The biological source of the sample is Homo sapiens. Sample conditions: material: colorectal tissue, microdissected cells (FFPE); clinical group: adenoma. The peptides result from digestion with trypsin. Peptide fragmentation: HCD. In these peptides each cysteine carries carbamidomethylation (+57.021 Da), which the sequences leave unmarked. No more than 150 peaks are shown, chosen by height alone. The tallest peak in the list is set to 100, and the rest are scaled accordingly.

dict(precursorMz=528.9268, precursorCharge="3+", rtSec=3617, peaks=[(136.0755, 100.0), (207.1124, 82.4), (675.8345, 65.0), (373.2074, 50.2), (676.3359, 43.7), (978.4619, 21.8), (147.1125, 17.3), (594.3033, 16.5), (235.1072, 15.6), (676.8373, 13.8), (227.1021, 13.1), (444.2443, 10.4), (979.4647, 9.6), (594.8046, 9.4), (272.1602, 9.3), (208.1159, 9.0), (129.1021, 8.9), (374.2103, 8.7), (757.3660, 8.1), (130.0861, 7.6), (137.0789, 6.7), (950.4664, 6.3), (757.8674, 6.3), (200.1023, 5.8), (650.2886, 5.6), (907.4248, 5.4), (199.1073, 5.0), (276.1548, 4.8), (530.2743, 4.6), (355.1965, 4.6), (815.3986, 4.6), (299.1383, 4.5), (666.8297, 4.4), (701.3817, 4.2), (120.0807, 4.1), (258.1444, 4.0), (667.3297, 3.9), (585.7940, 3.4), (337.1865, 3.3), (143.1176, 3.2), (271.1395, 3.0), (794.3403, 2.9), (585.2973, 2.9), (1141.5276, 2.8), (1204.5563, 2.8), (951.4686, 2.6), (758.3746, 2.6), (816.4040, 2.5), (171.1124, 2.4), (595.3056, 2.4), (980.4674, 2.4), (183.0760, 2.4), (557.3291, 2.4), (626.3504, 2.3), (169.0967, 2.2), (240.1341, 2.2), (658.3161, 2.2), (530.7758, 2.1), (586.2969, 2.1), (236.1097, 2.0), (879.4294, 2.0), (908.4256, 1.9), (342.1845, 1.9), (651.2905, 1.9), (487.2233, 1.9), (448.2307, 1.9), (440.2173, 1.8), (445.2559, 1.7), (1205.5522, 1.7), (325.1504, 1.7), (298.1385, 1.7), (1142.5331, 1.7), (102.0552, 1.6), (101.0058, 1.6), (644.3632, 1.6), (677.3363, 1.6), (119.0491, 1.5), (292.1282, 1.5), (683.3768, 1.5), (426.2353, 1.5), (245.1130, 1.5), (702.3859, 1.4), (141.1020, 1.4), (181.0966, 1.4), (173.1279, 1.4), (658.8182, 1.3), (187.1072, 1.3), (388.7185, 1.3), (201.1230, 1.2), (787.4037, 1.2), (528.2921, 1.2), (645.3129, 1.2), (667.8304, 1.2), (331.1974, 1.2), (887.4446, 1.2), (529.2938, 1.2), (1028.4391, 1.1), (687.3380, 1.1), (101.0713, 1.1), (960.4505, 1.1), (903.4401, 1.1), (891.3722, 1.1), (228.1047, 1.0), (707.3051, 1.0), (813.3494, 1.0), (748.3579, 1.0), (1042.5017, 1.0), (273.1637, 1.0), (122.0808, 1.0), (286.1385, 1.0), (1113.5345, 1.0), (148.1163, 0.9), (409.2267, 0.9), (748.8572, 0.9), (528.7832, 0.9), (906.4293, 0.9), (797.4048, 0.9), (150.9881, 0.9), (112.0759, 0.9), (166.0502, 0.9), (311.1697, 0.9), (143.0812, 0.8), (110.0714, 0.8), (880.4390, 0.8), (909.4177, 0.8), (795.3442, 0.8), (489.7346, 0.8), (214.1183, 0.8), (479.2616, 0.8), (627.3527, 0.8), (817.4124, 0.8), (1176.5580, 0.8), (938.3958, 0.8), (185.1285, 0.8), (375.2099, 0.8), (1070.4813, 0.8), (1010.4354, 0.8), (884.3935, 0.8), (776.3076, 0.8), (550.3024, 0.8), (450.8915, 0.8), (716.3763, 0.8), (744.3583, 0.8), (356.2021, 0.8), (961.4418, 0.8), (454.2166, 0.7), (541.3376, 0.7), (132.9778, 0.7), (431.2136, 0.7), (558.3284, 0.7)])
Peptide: AYYQRSDGSLAPEK [99%]
Theoretical neutral mass: 1583.7580 Da; Precursor mass error: +0.4 ppm; Explained intensity: 78%; Backbone bonds with an ion: 11 of 13; Order taken from the database: Q4-R5, S6-D7
Assignments: 101.0713: Imm-Q | 102.0552: Imm-E | 129.1021: y1-H2O | 130.0861: y1-NH3 | 136.0755: Imm-Y | 137.0789: Imm-Y+i | 141.1020: AP-CO internal | 147.1125: y1 | 148.1163: y1+i | 169.0967: AP internal | 173.1279: SL-CO internal | 185.1285: LA internal | 187.1072: y3²⁺ | 199.1073: PE-CO internal | 201.1230: SL internal | 207.1124: a2 | 208.1159: a2+i | 227.1021: PE internal | 228.1047: PE internal+i | 235.1072: b2 | 236.1097: b2+i | 258.1444: y2-H2O | 272.1602: SLA internal | 273.1637: SLA internal+i | 276.1548: y2 | 292.1282: YQ internal | 298.1385: APE internal | 355.1965: y3-H2O | 356.2021: y3-H2O+i | 373.2074: y3 | 374.2103: y3+i | 375.2099: y3+2i | 426.2353: y4-H2O | 444.2443: y4 | 448.2307: YQR internal | 450.8915: y12³⁺ | 487.2233: QRSD internal | 557.3291: y5 | 558.3284: y5+i | 585.2973: y11-H2O²⁺ | 585.7940: y11-NH3²⁺ | 586.2969: y11-NH3²⁺+i | 594.3033: y11²⁺ | 594.8046: y11²⁺+i | 595.3056: y11²⁺+2i | 626.3504: y6-H2O | 627.3527: y6-H2O+i | 644.3632: y6 | 666.8297: y12-H2O²⁺ | 667.3297: y12-H2O²⁺+i | 667.8304: y12-H2O²⁺+2i | 675.8345: y12²⁺ | 676.3359: y12²⁺+i | 676.8373: y12²⁺+2i | 677.3363: y12²⁺+3i | 683.3768: y7-H2O | 701.3817: y7 | 702.3859: y7+i | 748.3579: y13-H2O²⁺ | 748.8572: y13-H2O²⁺+i | 757.3660: y13²⁺ | 757.8674: y13²⁺+i | 758.3746: y13²⁺+2i | 884.3935: b7 | 903.4401: y9 | 1010.4354: b9-H2O | 1028.4391: b9 | 1113.5345: a10 | 1141.5276: b10 | 1142.5331: b10+i